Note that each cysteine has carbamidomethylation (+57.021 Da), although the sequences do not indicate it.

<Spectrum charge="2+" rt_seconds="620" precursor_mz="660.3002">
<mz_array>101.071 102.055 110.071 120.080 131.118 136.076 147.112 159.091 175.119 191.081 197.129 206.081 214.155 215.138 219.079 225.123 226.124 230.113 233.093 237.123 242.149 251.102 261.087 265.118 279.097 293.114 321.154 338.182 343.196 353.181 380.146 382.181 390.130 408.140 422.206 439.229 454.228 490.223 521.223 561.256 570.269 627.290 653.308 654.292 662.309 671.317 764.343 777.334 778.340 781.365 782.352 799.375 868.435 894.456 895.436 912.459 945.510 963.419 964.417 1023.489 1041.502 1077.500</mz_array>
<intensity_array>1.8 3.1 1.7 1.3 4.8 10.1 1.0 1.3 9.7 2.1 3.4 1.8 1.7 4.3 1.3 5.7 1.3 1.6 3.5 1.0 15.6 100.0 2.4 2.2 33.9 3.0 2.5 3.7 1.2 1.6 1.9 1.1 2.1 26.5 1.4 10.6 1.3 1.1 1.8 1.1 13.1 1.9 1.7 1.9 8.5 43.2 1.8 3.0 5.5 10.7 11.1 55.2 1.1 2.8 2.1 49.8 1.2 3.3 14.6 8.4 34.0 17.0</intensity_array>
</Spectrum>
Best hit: DYELQTMTYR, probability 0.99
PTMs: none; Elemental formula: C57H86N14O20S; Mass error: -0.4 ppm; Intensity explained: 83%; Bond coverage: 8 of 9; Residues the ladder does not order: D1-Y2
What each peak is:
ion	m/z
y1	175.119
y2	338.182
y3	439.229
y4	570.269
y5	671.317
y6	799.375
y7	912.459
y8	1041.502
b2	279.097
b3	408.140
b4	521.223
y2-NH3	321.154
y3-NH3	422.206
y5-H2O	653.308
y5-NH3	654.292
y6-H2O	781.365
y6-NH3	782.352
y7-H2O	894.456
y7-NH3	895.436
y8-H2O	1023.489
b2-H2O	261.087
b3-H2O	390.130
a2	251.102
a3	380.146
internal LQ-CO	214.155
internal QT	230.113
internal TM	233.093
internal TY-CO	237.123
internal LQ	242.149
internal TY	265.118
internal YE	293.114
internal LQT	343.196
immonium Q	101.071
immonium E	102.055
immonium Y	136.076

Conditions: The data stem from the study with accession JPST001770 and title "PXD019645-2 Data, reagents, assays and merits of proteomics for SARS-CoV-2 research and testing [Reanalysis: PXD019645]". The protease used was trypsin. Spectra from Orbitrap Fusion Lumos.